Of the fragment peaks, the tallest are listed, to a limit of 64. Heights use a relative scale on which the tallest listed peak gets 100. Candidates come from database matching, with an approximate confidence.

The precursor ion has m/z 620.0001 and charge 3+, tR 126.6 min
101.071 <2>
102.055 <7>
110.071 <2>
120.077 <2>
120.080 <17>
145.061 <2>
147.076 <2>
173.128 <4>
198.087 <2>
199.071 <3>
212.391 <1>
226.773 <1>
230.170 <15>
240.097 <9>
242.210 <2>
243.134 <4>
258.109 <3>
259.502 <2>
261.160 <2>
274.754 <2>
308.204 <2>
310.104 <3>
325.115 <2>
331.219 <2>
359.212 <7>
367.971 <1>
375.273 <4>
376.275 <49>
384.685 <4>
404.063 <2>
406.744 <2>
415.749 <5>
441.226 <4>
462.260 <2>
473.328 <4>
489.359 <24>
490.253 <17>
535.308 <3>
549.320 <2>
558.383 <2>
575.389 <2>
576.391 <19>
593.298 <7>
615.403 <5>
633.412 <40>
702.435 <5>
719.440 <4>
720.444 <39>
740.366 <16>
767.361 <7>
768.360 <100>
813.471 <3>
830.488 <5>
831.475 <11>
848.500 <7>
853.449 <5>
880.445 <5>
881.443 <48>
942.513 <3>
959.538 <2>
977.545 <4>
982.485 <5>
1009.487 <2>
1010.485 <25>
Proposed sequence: [TMT6plex]-EMMFLEQSGSLK[TMT6plex] (confidence 99%)
Chemical formula: C76[13C]8H138N16[15N]2O24S2 | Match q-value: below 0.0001 | Protein match: Crystallin lambda 1 (CRYL1, A0ABI7YSK2) | Protein positions: 52-63 | Taxon: Felis catus | Residues the ladder does not order: M3-F4
Peaks accounted for:
101.071 <2> (immonium Q)
102.055 <7> (immonium E)
110.071 <2> (?)
120.077 <2> (?)
120.080 <17> (immonium F)
145.061 <2> (int(SG))
147.076 <2> (?)
173.128 <4> (?)
198.087 <2> (?)
199.071 <3> (?)
212.391 <1> (?)
226.773 <1> (?)
230.170 <15> (whole tag)
240.097 <9> (int(EQ-H2O))
242.210 <2> (?)
243.134 <4> (int(LE))
258.109 <3> (int(EQ))
259.502 <2> (?)
261.160 <2> (int(FL))
274.754 <2> (?)
308.204 <2> (y4-H2O^2)
310.104 <3> (?)
325.115 <2> (?)
331.219 <2> (a1)
359.212 <7> (b1)
367.971 <1> (?)
375.273 <4> (?)
376.275 <49> (y1)
384.685 <4> (?)
404.063 <2> (?)
406.744 <2> (?)
415.749 <5> (y6-H2O^2)
441.226 <4> (?)
462.260 <2> (a2)
473.328 <4> (?)
489.359 <24> (y2)
490.253 <17> (b2)
535.308 <3> (?)
549.320 <2> (?)
558.383 <2> (y3-H2O)
575.389 <2> (?)
576.391 <19> (y3)
593.298 <7> (a3)
615.403 <5> (y4-H2O)
633.412 <40> (y4)
702.435 <5> (y5-H2O)
719.440 <4> (?)
720.444 <39> (y5)
740.366 <16> (a4)
767.361 <7> (?)
768.360 <100> (b4)
813.471 <3> (?)
830.488 <5> (y6-H2O)
831.475 <11> (y6-NH3)
848.500 <7> (y6)
853.449 <5> (a5)
880.445 <5> (?)
881.443 <48> (b5)
942.513 <3> (?)
959.538 <2> (y7-H2O)
977.545 <4> (y7)
982.485 <5> (a6)
1009.487 <2> (?)
1010.485 <25> (b6)

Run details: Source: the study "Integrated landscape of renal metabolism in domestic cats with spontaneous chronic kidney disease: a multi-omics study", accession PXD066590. The biological material was derived from Felis catus. Sample conditions: material: kidney medulla. Digestion enzyme: trypsin. Recorded on Orbitrap Fusion Lumos.